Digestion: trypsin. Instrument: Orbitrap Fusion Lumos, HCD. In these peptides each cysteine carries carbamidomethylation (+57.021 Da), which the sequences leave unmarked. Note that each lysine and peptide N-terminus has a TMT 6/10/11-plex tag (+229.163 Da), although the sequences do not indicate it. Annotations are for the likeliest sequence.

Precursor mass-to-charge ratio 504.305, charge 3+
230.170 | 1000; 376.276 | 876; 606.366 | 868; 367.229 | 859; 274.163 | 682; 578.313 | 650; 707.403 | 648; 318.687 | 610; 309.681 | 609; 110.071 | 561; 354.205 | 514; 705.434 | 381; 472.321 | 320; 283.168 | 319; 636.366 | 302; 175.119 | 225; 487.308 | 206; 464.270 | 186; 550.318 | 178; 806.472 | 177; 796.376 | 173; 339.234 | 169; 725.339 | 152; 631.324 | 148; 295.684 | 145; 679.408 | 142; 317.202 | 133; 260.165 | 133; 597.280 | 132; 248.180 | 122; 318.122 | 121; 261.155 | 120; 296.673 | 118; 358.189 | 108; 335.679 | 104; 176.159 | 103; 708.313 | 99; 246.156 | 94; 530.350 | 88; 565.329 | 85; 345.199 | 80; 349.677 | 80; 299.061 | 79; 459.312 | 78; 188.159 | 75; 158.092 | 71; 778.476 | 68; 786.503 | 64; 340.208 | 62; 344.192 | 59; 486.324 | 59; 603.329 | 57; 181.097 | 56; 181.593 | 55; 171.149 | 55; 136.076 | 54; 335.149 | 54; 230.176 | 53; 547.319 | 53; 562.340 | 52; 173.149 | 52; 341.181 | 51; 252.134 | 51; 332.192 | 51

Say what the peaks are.
376.276 [y1] | 606.366 [y3] | 705.434 [y4] | 367.229 [b1] | 565.329 [b3] | 283.168 [b3++] | 636.366 [b4] | 318.687 [b4++] | 707.403 [b5] | 354.205 [b5++] | 806.472 [b6] | 487.308 [y2-H2O] | 547.319 [b3-H2O] | 274.163 [b3-H2O++] | 309.681 [b4-H2O++] | 345.199 [b5-H2O++] | 339.234 [a1] | 679.408 [a5] | 778.476 [a6] | 341.181 [int PTAA] | 110.071 [immonium H] | 230.170 [whole tag]

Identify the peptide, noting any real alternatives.
HPTAAVVTEK
Conf.: 99%

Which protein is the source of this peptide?
Signal transducer and activator of transcription 3 (STAT3, Q19S50), residues 131 to 140 (other genes whose proteins hold it: 4).